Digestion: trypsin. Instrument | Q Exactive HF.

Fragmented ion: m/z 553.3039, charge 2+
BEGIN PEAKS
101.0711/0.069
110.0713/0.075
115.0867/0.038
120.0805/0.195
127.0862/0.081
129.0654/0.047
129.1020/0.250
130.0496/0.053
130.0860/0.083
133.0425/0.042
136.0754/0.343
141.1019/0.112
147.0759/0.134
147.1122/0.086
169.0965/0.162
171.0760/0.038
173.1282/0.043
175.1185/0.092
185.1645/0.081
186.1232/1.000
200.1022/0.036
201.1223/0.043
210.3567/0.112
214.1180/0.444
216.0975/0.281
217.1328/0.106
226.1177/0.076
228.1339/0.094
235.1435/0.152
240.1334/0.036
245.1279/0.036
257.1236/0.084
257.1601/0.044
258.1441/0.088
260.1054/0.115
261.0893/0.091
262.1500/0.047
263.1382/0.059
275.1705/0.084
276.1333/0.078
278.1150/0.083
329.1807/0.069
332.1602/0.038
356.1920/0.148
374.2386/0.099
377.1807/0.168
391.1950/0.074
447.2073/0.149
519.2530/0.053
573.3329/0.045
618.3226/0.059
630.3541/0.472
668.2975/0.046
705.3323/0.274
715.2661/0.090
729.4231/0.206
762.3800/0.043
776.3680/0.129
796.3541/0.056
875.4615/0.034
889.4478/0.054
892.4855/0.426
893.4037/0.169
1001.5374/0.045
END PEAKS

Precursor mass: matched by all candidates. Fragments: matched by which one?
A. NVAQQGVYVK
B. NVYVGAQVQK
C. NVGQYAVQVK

The answer is B.

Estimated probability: 99%
Annotation: 101.0711 is immonium Q, 129.0654 is GA internal, 129.1020 is y1-H2O+, 130.0860 is y1-NH3+, 136.0754 is immonium Y, 147.1122 is y1+, 186.1232 is a2+, 200.1022 is AQ internal, 214.1180 is b2+, 228.1339 is QV internal, 235.1435 is VY-CO internal, 257.1236 is GAQ internal, 257.1601 is y2-H2O+, 258.1441 is y2-NH3+, 263.1382 is VY internal, 275.1705 is y2+, 356.1920 is QVQ internal, 374.2386 is y3+, 377.1807 is b3+, 391.1950 is YVGA internal, 573.3329 is y5+, 630.3541 is y6+, 729.4231 is y7+, 875.4615 is y8-NH3+, 892.4855 is y8+